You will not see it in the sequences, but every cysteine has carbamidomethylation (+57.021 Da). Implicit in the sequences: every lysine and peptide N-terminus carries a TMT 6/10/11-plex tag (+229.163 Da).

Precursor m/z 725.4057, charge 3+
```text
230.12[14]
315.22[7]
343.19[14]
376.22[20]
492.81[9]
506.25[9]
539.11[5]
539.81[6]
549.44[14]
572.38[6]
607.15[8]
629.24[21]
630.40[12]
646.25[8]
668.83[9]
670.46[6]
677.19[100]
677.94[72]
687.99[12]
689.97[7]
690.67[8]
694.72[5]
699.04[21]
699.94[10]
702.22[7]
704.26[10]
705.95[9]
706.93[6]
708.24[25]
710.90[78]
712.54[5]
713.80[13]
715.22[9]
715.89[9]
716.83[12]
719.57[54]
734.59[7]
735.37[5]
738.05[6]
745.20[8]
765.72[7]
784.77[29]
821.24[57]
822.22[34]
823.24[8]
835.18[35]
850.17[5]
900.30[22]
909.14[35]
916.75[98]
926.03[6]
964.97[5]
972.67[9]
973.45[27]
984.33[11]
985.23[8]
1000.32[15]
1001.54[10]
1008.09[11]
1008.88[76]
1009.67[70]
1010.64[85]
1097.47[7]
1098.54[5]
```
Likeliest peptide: LYTVDYLSNMVGGRK
Assignment confidence: near certain
Mods: only the fixed ones
Elemental formula: C92[13C]8H162N22[15N]2O27S
Calculated monoisotopic mass: 2173.1971 Da
Source protein: Bleomycin hydrolase (Blmh, Q8R016)
Observed mass: 2173.195 Da
Assignments:
| m/z | ion |
|---|---|
| 677.19 | y10²⁺ |
| 916.75 | y14²⁺ |
| 821.24 | b5 |
| 719.57 | parent-H2O³⁺ |
| 835.18 | y13²⁺ |
| 822.22 | b5 iso1 |
| 784.77 | y12²⁺ or b12-H2O²⁺ |
| 900.30 | b14²⁺ |
| 376.22 | y1 |
| 343.19 | b1 |
| 549.44 | b7²⁺ |
| 984.33 | b6 |
| 506.25 | b2 |
| 715.22 | b10²⁺ |
| 745.20 | y5 |
| 607.15 | b3 |
| 985.23 | b6 iso1 |
| 646.25 | y4 |
| 315.22 | a1 |
| 1097.47 | b7 |
| 572.38 | y3-NH3 |
| 539.11 | y8²⁺ |
| 1098.54 | b7 iso1 |

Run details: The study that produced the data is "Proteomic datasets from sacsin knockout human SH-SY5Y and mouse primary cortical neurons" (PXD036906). In terms of species, the sample is from Mus musculus. The proteins underwent trypsin digestion. The fragments were produced by CID. Fragment tolerance: 0.5 m/z.